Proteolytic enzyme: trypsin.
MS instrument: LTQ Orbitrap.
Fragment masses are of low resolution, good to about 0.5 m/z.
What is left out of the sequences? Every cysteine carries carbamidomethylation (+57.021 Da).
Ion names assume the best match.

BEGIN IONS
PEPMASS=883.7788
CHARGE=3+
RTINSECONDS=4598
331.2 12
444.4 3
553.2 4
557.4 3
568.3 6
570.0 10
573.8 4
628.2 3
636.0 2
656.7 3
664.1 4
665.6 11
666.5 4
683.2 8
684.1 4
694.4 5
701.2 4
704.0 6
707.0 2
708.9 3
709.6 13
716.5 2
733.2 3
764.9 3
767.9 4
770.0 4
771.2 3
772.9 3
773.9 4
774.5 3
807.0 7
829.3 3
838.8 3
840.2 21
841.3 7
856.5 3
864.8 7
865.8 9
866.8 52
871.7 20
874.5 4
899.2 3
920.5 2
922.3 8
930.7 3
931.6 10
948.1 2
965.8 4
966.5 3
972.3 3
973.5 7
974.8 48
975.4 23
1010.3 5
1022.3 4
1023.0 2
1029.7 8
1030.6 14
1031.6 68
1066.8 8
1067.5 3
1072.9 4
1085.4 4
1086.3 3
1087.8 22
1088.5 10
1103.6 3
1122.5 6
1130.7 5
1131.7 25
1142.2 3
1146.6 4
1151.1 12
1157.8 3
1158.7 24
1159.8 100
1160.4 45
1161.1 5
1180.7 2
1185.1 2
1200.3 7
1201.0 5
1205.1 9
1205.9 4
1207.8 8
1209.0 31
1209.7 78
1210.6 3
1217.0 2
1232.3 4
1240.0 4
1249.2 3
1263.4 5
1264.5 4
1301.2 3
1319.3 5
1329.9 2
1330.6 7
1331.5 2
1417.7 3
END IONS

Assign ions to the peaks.
444.4,y3 +YQK(+6.02)
557.4,y4 +L
694.4,y5 +H
920.5,y7 +LI
1146.6,y9 +PE
1330.6,y11 +PS
1417.7,y12 +S
709.6,y12++
866.8,y15++ +GEE
931.6,y16++ +E
974.8,y17++ +S
1031.6,y18++ +L
1087.8,y19++ +I
1131.7,y20++ +S
1159.8,y21++ +G
1209.7,y22++ +V
331.2,b3 +CAV
865.8,b17++
1151.1,y21-H2O++
922.3,b18++ or y16-H2O++
1331.5,y11 iso1

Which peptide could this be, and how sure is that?
- CAVGSILSEGEESPSPELIHLYQK(+6.02) (confidence 0.99)

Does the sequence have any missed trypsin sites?
No missed cleavages.

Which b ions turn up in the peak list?
b3 and b17.

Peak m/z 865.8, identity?
The peak at m/z 865.8 comes from b17++, that is, the first 17 residues (CAVGSILSEGEESPSPE), charge 2+.